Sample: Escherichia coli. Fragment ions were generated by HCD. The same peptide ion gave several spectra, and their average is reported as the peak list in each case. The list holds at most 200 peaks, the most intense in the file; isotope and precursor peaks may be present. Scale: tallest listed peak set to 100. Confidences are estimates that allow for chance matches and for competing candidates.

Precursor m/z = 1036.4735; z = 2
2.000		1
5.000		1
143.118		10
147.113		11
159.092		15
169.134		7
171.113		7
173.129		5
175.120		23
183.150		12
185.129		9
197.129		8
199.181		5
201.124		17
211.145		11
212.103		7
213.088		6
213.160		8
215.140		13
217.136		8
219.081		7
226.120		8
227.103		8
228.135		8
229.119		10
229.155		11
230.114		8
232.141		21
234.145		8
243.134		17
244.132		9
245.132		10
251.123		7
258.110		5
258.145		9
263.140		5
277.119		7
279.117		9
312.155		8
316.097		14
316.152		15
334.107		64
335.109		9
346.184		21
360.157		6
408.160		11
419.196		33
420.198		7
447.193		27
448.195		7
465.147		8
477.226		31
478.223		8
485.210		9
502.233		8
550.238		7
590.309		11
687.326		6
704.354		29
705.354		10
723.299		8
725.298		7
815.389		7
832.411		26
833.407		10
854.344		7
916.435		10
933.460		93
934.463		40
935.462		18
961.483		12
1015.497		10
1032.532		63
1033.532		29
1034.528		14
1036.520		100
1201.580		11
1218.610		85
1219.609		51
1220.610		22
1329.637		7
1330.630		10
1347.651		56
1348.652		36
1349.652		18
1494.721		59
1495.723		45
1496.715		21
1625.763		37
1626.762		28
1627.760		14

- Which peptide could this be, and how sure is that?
  MSDIMFEWVTQNIMNGR (99%)

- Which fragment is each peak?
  {"933.46": "y8", "1218.61": "y10", "334.11": "b3", "1032.53": "y9", "1494.72": "y12", "1347.65": "y11", "1219.61": "y10 isotope", "1495.72": "y12 isotope", "934.46": "y8 isotope", "1625.76": "y13", "1348.65": "y11 isotope", "419.20": "a4", "477.23": "y4", "704.35": "y6", "1033.53": "y9 isotope", "1626.76": "y13 isotope", "447.19": "b4", "832.41": "y7", "175.12": "y1", "1220.61": "y10 2nd isotope", "1496.72": "y12 2nd isotope", "346.18": "y3", "232.14": "y2", "935.46": "y8 2nd isotope", "1349.65": "y11 2nd isotope", "201.12": "internal VT", "159.09": "Imm-W", "316.15": "internal SDI", "1034.53": "y9 2nd isotope", "1627.76": "y13 2nd isotope", "316.10": "b3-H2O", "590.31": "y5", "408.16": "internal MFE", "1201.58": "y10-NH3", "245.13": "internal IM", "705.35": "y6 isotope", "229.12": "internal DI", "916.44": "y8-NH3", "1015.50": "y9-NH3", "1330.63": "y11-NH3", "833.41": "y7 isotope", "279.12": "internal MF", "335.11": "b3 isotope", "230.11": "internal TQ", "217.14": "internal IM-CO", "228.14": "internal NI", "478.22": "y4 isotope", "854.34": "b7", "815.39": "y7-NH3", "277.12": "internal FE", "251.12": "internal MF-CO", "1329.64": "y11-H2O", "420.20": "a4 isotope", "212.10": "internal TQ-H2O", "725.30": "b6", "448.20": "b4 isotope", "219.08": "b2", "360.16": "internal DIM", "687.33": "y6-NH3", "173.13": "internal VT-CO"}

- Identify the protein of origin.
  CDP-diacylglycerol--serine O-phosphatidyltransferase PssA (pssA, P23830), residues 179 to 195.